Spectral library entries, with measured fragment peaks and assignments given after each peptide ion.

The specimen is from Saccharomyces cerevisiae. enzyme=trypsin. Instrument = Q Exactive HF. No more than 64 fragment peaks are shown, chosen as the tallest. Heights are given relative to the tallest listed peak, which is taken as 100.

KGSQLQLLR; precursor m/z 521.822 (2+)
m/z 74.060; ab 5
m/z 84.045; ab 10; id immonium Q-NH3
m/z 84.081; ab 95; id immonium K-NH3
m/z 86.097; ab 100; id immonium L/I
m/z 87.055; ab 6
m/z 88.039; ab 4
m/z 101.071; ab 7; id immonium Q
m/z 101.107; ab 7; id a1
m/z 102.055; ab 10
m/z 110.071; ab 21
m/z 110.096; ab 4
m/z 112.087; ab 4; id immonium R-NH3
m/z 115.086; ab 3
m/z 120.081; ab 14
m/z 127.086; ab 3
m/z 128.107; ab 5
m/z 129.102; ab 54
m/z 130.086; ab 11
m/z 136.075; ab 25
m/z 147.112; ab 15
m/z 155.081; ab 5
m/z 157.133; ab 10
m/z 158.092; ab 4; id y1-NH3
m/z 159.091; ab 5
m/z 167.055; ab 7
m/z 169.096; ab 5; id b2-NH3
m/z 170.060; ab 5
m/z 171.112; ab 4
m/z 173.128; ab 6
m/z 175.118; ab 28; id y1
m/z 178.085; ab 3
m/z 183.113; ab 4
m/z 183.148; ab 12
m/z 185.128; ab 4
m/z 186.123; ab 6; id b2
m/z 195.088; ab 4
m/z 195.112; ab 4
m/z 197.128; ab 3
m/z 199.180; ab 4
m/z 201.123; ab 5
m/z 211.143; ab 12
m/z 215.138; ab 5
m/z 216.099; ab 4
m/z 221.128; ab 4
m/z 226.118; ab 7
m/z 228.133; ab 5
m/z 239.138; ab 9
m/z 244.165; ab 5
m/z 249.159; ab 5
m/z 272.171; ab 4
m/z 288.203; ab 4; id y2
m/z 299.061; ab 9
m/z 301.058; ab 12
m/z 346.973; ab 4
m/z 371.192; ab 4
m/z 401.287; ab 4; id y3
m/z 513.307; ab 5; id prec-NH3++
m/z 529.346; ab 6; id y4
m/z 642.432; ab 8; id y5
m/z 768.435; ab 5
m/z 770.484; ab 4; id y6
m/z 786.448; ab 3
m/z 857.523; ab 7; id y7
m/z 914.541; ab 25; id y8
Assignment confidence: 99%

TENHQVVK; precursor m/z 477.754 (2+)
m/z 70.066; ab 31
m/z 72.081; ab 49; id immonium V
m/z 74.061; ab 30; id a1
m/z 82.053; ab 4
m/z 83.061; ab 9
m/z 84.045; ab 21; id immonium E-H2O
m/z 84.081; ab 82; id immonium K-NH3
m/z 86.097; ab 26
m/z 87.056; ab 7; id immonium N
m/z 95.061; ab 5
m/z 101.071; ab 12; id immonium Q
m/z 101.107; ab 5; id immonium K
m/z 102.055; ab 16; id immonium E
m/z 110.071; ab 58; id immonium H
m/z 112.087; ab 5
m/z 113.071; ab 5
m/z 120.081; ab 12
m/z 125.071; ab 7
m/z 126.091; ab 6
m/z 128.070; ab 10
m/z 129.102; ab 100; id y1-H2O
m/z 130.086; ab 55; id y1-NH3
m/z 136.076; ab 5
m/z 140.071; ab 9
m/z 147.113; ab 66; id y1
m/z 159.077; ab 4
m/z 166.098; ab 5
m/z 168.066; ab 10
m/z 171.113; ab 11
m/z 173.128; ab 11
m/z 175.119; ab 16
m/z 183.149; ab 6
m/z 185.092; ab 6
m/z 195.088; ab 5
m/z 203.102; ab 31; id a2
m/z 226.119; ab 7
m/z 231.098; ab 14; id b2
m/z 236.140; ab 4
m/z 246.182; ab 11; id y2
m/z 250.119; ab 5
m/z 252.109; ab 10; id internal-NH
m/z 266.125; ab 4; id internal-HQ
m/z 320.172; ab 6
m/z 338.182; ab 5
m/z 339.238; ab 6
m/z 341.169; ab 11
m/z 345.682; ab 5
m/z 354.197; ab 4; id y6-NH3++
m/z 362.707; ab 4; id y6++
m/z 365.192; ab 4; id internal-HQV
m/z 380.165; ab 8; id internal-NHQ
m/z 413.253; ab 7
m/z 450.787; ab 6
m/z 456.284; ab 4; id y4-NH3
m/z 459.794; ab 7
m/z 468.746; ab 4; id prec-H2O++
m/z 473.306; ab 5; id y4
m/z 482.200; ab 5; id b4
m/z 485.343; ab 6
m/z 581.299; ab 7
m/z 610.256; ab 17; id b5
m/z 610.363; ab 4; id y5
m/z 709.323; ab 14; id b6
m/z 724.417; ab 8; id y6
Assignment confidence: 99%

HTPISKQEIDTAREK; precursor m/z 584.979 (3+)
m/z 129.102; ab 63; id y1-H2O
m/z 130.086; ab 12; id y1-NH3
m/z 136.076; ab 32
m/z 147.113; ab 17; id y1
m/z 157.097; ab 12
m/z 166.097; ab 46
m/z 167.091; ab 6
m/z 175.119; ab 10
m/z 181.097; ab 8; id internal-TP-H2O
m/z 183.149; ab 31; id internal-PI-CO
m/z 185.092; ab 18
m/z 193.108; ab 10
m/z 194.092; ab 14
m/z 195.089; ab 35
m/z 199.107; ab 6; id internal-TP
m/z 209.091; ab 13
m/z 211.119; ab 27; id a2
m/z 211.144; ab 15; id internal-PI
m/z 213.087; ab 10
m/z 216.134; ab 32; id internal-SK
m/z 221.103; ab 6; id b2-H2O
m/z 237.123; ab 13
m/z 239.113; ab 100; id b2
m/z 244.165; ab 13
m/z 249.159; ab 13
m/z 282.108; ab 6
m/z 298.176; ab 14; id internal-PIS
m/z 334.191; ab 8
m/z 378.712; ab 8
m/z 379.206; ab 6
m/z 426.281; ab 7
m/z 431.241; ab 8; id b4-H2O
m/z 452.239; ab 7; id b8-H2O++
m/z 476.244; ab 7
m/z 483.293; ab 18
m/z 494.782; ab 6
m/z 503.296; ab 9; id y4
m/z 518.273; ab 10; id b5-H2O
m/z 527.267; ab 10
m/z 536.266; ab 9
m/z 536.769; ab 9; id y9-NH3++
m/z 554.334; ab 7
m/z 578.975; ab 17; id prec-H2O+++
m/z 591.272; ab 10
m/z 604.341; ab 49; id y5
m/z 646.371; ab 10; id b6-H2O
m/z 652.843; ab 15; id y11++
m/z 667.375; ab 20
m/z 702.344; ab 6; id y6-NH3
m/z 704.351; ab 8
m/z 719.367; ab 53; id y6
m/z 748.908; ab 7; id y13-H2O++
m/z 749.402; ab 10; id y13-NH3++
m/z 754.410; ab 7
m/z 757.910; ab 32; id y13++
m/z 832.451; ab 33; id y7
m/z 851.464; ab 10
m/z 938.494; ab 8
m/z 944.466; ab 7; id y8-NH3
m/z 961.490; ab 42; id y8
m/z 1071.541; ab 6; id y9-H2O
m/z 1072.531; ab 15; id y9-NH3
m/z 1089.551; ab 26; id y9
m/z 1304.680; ab 21; id y11
Assignment confidence: 99%